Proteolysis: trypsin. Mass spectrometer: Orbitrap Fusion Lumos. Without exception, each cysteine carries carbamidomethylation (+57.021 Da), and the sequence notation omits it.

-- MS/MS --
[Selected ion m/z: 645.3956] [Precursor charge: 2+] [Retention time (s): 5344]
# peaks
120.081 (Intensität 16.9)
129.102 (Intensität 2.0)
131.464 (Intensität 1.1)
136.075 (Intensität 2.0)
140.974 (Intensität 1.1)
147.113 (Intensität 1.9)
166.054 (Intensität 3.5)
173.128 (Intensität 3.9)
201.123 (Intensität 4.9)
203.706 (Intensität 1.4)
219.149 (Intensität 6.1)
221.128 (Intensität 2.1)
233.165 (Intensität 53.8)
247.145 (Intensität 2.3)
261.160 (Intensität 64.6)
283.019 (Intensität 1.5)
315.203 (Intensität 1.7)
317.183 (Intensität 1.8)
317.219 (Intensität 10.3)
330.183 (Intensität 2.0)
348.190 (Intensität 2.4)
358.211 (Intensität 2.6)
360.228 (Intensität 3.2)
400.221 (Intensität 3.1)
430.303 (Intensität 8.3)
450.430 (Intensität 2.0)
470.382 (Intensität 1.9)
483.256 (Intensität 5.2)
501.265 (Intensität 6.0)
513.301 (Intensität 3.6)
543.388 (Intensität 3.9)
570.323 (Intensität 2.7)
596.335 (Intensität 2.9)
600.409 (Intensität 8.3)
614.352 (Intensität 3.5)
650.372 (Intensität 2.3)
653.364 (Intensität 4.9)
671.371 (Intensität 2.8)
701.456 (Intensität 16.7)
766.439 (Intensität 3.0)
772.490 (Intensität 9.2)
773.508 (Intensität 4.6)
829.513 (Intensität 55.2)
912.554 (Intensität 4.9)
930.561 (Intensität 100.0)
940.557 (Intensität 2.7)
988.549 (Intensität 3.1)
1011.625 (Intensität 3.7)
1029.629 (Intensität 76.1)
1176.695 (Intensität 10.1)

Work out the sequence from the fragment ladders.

The neutral mass is 1288.777 Da for the 2+ precursor at m/z 645.3956.

y ions: C-terminus first, starting mass water plus a proton (19.018):
y1 147.113: +128.095 = K
y3 317.219: +170.106 = a gap that could be A + V, or G + L/I
y4 430.303: +113.084 = L/I
y5 543.388: +113.085 = L/I
y6 600.409: +57.021 = G
y7 701.456: +101.047 = T
y8 772.490: +71.034 = A
y9 829.513: +57.023 = G
y10 930.561: +101.048 = T
y11 1029.629: +99.068 = V
y12 1176.695: +147.066 = F
Last y ion to MH+: 113.09 = L/I

The b ions, taken from the N-terminus, build up from a proton (1.007):
b2 261.160: +260.153 = a gap that could be F + L/I
b3 360.228: +99.068 = V

Sequence with mass gaps: LFVTGATGLL{170.106}K. Leu and Ile weigh the same, so both are written L.

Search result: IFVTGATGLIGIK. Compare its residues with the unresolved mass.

Gap 170.106 -> GI (170.106)
Calculated mass 1288.775 Da; observed 1288.777 Da.

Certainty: high
Peak labels: {"120.081": "imm(F)", "129.102": "y1-H2O", "147.113": "y1", "173.128": "internal VT-CO", "201.123": "internal VT", "219.149": "internal FV-CO", "233.165": "a2", "247.145": "internal FV", "261.160": "b2", "317.219": "y3", "330.183": "internal FVT-H2O", "348.190": "internal FVT", "360.228": "b3", "430.303": "y4", "543.388": "y5", "600.409": "y6", "701.456": "y7", "772.490": "y8", "829.513": "y9", "912.554": "y10-H2O", "930.561": "y10", "1011.625": "y11-H2O", "1029.629": "y11", "1176.695": "y12"}